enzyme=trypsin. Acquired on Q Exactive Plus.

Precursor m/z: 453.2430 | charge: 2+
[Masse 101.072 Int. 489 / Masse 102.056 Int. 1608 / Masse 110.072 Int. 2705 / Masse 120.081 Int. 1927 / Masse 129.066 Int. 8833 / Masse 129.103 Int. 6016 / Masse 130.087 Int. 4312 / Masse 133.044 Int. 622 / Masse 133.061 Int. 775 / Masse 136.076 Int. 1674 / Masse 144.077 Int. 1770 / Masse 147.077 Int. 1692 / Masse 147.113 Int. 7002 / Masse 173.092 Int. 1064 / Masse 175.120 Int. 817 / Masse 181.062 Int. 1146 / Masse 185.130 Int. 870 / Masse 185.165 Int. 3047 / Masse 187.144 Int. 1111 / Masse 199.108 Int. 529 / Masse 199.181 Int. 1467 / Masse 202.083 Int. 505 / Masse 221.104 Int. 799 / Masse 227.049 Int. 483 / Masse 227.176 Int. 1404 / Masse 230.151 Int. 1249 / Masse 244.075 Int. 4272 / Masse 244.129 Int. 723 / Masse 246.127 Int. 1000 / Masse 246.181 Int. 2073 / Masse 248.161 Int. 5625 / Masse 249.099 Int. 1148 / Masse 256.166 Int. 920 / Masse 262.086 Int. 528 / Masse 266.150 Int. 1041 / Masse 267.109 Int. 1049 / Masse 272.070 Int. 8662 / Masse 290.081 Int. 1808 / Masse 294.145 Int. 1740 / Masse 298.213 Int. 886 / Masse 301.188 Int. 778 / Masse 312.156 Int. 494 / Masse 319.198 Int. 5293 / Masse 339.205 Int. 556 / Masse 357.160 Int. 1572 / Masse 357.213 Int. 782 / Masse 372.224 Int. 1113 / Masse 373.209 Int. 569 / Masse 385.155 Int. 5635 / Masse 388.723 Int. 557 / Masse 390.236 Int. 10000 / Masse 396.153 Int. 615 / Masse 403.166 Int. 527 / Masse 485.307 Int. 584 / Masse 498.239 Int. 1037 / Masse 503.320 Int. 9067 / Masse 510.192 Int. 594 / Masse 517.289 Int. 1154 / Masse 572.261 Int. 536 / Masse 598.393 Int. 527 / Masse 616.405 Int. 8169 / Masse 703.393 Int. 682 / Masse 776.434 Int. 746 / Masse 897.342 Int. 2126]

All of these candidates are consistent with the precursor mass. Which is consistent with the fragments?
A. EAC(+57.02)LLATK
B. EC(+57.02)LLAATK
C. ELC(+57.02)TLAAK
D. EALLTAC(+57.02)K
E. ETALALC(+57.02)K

Final answer: B, EC(+57.02)LLAATK. Looking at matched b and y ions, we get 5 for A, 10 for B, 5 for C, 3 for D and 3 for E.

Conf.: 99%
Peak annotations: {"102.06": "a1", "129.10": "y1-H2O", "130.09": "y1-NH3", "133.04": "immonium C(cam)", "147.11": "y1", "173.09": "int(AT)", "185.13": "int(LA)", "199.18": "int(LL-CO)", "227.18": "int(LL)", "230.15": "y2-H2O", "244.13": "int(AAT)", "248.16": "y2", "256.17": "int(LAA)", "262.09": "a2", "272.07": "b2-H2O", "290.08": "b2", "298.21": "int(LLA)", "301.19": "y3-H2O", "319.20": "y3", "357.21": "int(LAAT)", "372.22": "y4-H2O", "373.21": "y4-NH3", "385.16": "b3-H2O", "388.72": "y7^2", "390.24": "y4", "403.17": "b3", "485.31": "y5-H2O", "498.24": "b4-H2O", "503.32": "y5", "598.39": "y6-H2O", "616.41": "y6", "776.43": "y7"}